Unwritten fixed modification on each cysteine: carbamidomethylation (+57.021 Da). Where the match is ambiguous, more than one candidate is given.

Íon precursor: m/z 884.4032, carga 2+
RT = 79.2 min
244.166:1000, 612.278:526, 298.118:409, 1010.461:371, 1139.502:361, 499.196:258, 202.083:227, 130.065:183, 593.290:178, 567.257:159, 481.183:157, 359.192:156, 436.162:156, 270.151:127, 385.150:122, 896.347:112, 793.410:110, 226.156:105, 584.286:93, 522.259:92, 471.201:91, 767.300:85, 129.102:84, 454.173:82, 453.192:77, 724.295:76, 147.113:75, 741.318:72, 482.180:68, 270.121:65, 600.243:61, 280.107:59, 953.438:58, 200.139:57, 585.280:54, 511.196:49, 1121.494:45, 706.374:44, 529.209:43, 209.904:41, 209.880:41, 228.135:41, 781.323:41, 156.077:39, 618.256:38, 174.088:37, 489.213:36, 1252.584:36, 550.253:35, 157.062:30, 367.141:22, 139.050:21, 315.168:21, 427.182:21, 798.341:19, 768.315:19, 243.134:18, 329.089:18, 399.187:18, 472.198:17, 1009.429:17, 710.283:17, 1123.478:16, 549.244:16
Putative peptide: QWSNIEGCSLAYDPK [99%]
Modifications: only the fixed ones
Theoretical neutral mass: 1766.7934 Da
Mass error: -0.9 ppm
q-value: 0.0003
Protein match: (R)-2-hydroxyisocaproyl-CoA dehydratase beta subunit (hadC, Q5U923)
Protein positions: 284-298
Measured neutral mass: 1766.792 Da
Order not fixed by the main ion series: Q1-N4
What each peak is:
- 129.102: y1-H2O
- 147.113: y1
- 174.088: internal SN-CO
- 200.139: internal NI-CO
- 202.083: internal SN
- 226.156: y2-H2O
- 228.135: internal NI
- 243.134: internal IE
- 244.166: y2
- 298.118: b2-NH3
- 315.168: internal SNI
- 359.192: y3
- 385.150: b3-NH3
- 499.196: b4-NH3
- 522.259: y4
- 593.290: y5
- 612.278: b5-NH3
- 706.374: y6
- 741.318: b6-NH3
- 793.410: y7
- 798.341: b7-NH3
- 953.438: y8
- 1010.461: y9
- 1121.494: y10-H2O
- 1139.502: y10
- 1252.584: y11

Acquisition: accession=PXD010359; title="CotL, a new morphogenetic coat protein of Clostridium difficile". The origin of the sample is Clostridioides difficile 630. Sample conditions: strain: 630; material: spores; extract: total spore proteins, urea 8 M. Digest: trypsin. Spectra were recorded on Q Exactive HF using HCD fragmentation.